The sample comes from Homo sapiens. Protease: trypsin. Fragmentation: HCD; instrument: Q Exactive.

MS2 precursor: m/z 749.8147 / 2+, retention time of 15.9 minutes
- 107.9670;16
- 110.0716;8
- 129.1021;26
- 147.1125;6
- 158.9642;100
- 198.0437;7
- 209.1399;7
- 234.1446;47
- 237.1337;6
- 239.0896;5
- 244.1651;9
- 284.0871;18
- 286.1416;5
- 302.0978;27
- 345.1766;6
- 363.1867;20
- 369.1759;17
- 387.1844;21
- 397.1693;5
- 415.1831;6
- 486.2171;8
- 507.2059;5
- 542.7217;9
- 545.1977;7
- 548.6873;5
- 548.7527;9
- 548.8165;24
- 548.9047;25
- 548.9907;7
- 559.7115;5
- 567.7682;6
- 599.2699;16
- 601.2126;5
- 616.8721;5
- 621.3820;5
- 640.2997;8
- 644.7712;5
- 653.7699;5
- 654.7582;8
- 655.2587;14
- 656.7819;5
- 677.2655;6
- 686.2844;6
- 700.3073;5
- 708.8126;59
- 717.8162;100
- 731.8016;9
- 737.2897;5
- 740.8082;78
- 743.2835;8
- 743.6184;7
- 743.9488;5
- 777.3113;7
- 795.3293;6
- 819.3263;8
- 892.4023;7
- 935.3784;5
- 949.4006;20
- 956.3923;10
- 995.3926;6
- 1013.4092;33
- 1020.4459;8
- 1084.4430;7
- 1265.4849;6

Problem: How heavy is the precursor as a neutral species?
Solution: Mass (neutral) 1497.615 Da, computed as (m/z − 1.00728) × 2.

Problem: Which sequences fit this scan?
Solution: EGDLAGHDM[+15.9949]GHESK
Probability correct: 99%

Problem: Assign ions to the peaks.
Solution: prec-CH4SO^2 at 717.8162; prec-H2O^2 at 740.8082; y2 at 234.1446; y9 at 1013.4092; b3 at 302.0978; y1-H2O at 129.1021; a4 at 387.1844; y3 at 363.1867; b3-H2O at 284.0871; y11^2 at 599.2699; y8 at 956.3923; y10^2 at 542.7217; y6-CH4SO at 640.2997; imm H at 110.0716; y10-CH4SO at 1020.4459; y7 at 819.3263; b5 at 486.2171; b8-H2O at 777.3113; y10 at 1084.4430; b8 at 795.3293; y6-H2O at 686.2844; y1 at 147.1125; b12 at 1265.4849; y9-H2O at 995.3926; b4 at 415.1831; y3-H2O at 345.1766; b10-CH4SO at 935.3784; b4-H2O at 397.1693; y9^2 at 507.2059; y12^2 at 656.7819; b11-H2O^2 at 559.7115; int. GDL at 286.1416

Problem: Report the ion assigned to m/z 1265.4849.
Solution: m/z 1265.4849: b12, the first 12 residues (EGDLAGHDMGHE), charge 1+.